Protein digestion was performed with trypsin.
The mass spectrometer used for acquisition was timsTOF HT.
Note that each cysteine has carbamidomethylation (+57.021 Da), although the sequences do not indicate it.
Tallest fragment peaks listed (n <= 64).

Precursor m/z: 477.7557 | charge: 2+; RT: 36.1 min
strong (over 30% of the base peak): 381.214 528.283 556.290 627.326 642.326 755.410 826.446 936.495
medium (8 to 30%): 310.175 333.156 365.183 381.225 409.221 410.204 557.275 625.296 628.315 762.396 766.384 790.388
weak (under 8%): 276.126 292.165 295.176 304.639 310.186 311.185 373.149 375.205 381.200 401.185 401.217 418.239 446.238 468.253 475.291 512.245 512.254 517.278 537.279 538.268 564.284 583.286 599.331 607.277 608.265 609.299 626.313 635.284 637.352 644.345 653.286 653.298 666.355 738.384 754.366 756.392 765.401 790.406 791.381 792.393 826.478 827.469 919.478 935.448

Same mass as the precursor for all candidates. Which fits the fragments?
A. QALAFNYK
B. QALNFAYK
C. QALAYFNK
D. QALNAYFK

Option B.

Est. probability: 0.99
Explained peaks: 642.326 -> y(5) | 627.326 -> b(6)-18 | 556.290 -> b(5)-18 | 528.283 -> y(4) | 826.446 -> y(7) | 755.410 -> y(6) | 381.214 -> y(3) | 625.296 -> y(5)-17 | 310.175 -> y(2) | 409.221 -> b(4)-18 | 557.275 -> b(5)-17 | 333.156 -> int(NFA) | 410.204 -> b(4)-17 | 628.315 -> b(6)-17 | 790.388 -> b(7)-18 | 375.205 -> int(LNF) | 446.238 -> int(ALNF) | 738.384 -> y(6)-17 | 295.176 -> b(3)-18 | 791.381 -> b(7)-17 | 292.165 -> y(2)-18